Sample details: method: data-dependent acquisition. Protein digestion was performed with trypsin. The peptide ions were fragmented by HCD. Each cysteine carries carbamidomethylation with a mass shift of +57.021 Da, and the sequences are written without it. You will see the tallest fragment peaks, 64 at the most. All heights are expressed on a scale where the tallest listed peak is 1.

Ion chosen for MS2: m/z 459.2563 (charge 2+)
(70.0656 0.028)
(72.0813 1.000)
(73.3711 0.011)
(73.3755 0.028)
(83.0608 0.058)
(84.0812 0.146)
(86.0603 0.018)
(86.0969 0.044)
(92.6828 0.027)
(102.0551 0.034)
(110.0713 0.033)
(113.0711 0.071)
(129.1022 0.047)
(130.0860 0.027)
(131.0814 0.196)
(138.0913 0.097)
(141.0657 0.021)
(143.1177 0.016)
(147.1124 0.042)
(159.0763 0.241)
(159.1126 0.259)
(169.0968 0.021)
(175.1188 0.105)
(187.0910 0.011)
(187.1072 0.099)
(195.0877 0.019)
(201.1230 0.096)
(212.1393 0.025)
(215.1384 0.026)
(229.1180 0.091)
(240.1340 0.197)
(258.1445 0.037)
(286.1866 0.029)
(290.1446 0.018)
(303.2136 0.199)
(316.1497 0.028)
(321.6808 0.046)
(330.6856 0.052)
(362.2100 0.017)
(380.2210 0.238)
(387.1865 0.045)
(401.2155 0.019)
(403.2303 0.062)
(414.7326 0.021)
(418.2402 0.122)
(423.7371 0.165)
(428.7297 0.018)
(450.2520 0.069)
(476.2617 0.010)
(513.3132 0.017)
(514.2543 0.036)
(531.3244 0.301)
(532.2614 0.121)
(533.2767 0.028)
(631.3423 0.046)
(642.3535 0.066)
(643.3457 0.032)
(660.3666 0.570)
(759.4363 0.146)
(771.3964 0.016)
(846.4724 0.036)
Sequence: ASVEIDRK, 99%
Theoretical neutral mass: 916.4978 Da
Backbone bonds with an ion: 7 of 7
Order not fixed by the main ion series: none
Ions assigned:
immonium V	72.0813
immonium K-NH3	84.0812
immonium L/I	86.0969
immonium E	102.0551
y1-H2O+	129.1022
y1-NH3+	130.0860
a2+	131.0814
b2-H2O+	141.0657
y1+	147.1124
b2+	159.0763
int(SV-CO)	159.1126
int(SV-H2O)	169.0968
int(SV)	187.1072
int(VE-CO)	201.1230
int(VE)	229.1180
b3-H2O+	240.1340
b3+	258.1445
y2-NH3+	286.1866
y2+	303.2136
int(SVE)	316.1497
y5-H2O++	321.6808
y5++	330.6856
y6++	380.2210
b4+	387.1865
y3-NH3+	401.2155
y7-H2O++	414.7326
y3+	418.2402
y7++	423.7371
precursor-H2O++	450.2520
y4-H2O+	513.3132
y4+	531.3244
y5-H2O+	642.3535
y5-NH3+	643.3457
y5+	660.3666
y6+	759.4363
b7+	771.3964
y7+	846.4724